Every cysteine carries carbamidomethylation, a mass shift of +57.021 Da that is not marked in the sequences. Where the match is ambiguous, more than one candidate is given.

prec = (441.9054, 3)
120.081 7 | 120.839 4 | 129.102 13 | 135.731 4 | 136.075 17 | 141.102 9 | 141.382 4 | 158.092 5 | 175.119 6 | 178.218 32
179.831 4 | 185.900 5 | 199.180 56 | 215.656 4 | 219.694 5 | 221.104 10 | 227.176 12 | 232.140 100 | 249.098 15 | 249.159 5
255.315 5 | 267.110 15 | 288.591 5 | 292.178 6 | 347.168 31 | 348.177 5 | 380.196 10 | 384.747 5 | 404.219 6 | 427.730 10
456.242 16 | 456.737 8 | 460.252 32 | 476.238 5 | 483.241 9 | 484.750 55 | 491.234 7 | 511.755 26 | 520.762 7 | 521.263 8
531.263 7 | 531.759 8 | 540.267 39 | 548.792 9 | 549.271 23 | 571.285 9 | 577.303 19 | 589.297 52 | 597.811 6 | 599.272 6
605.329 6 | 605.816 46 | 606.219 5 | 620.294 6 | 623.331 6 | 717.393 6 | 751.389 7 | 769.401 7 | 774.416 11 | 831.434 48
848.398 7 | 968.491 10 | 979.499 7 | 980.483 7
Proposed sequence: LLEHK[GG]EIDGR
Reliability: very high, 99%
Modifications: a diglycine remnant of ubiquitin on K5
Calculated mass: 1322.6943 Da
Mass error: +0.1 ppm
Matched intensity: 60%
Bonds covered: 9 of 9
Protein match: 26S proteasome regulatory subunit 10B (PSMC6, P62333)
Protein positions: 16-25
Protein's organism: Homo sapiens
Stretches of unproven order: none
What each peak is: 232.140 is y2, 199.180 is a2, 484.750 is y7^2, 589.297 is y5, 831.434 is y6, 605.816 is y9^2, 540.267 is y8-H2O^2, 460.252 is y4, 347.168 is y3, 549.271 is y8^2, 267.110 is int. EH, 249.098 is int. EH-H2O, 227.176 is b2, 968.491 is y7, 380.196 is int. LEH, 571.285 is y5-H2O, 175.119 is y1, 158.092 is y1-NH3, 476.238 is y7-NH3^2

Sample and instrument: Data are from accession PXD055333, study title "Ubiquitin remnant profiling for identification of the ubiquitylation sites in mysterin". The sample was prepared from Homo sapiens. Experimental condition: strain: HEK293T; material: cells; extract: K-ε-GG ubiquitin remnant peptide enrichment. Proteolytic enzyme: trypsin. Instrument = Orbitrap Fusion Lumos; fragmentation = HCD.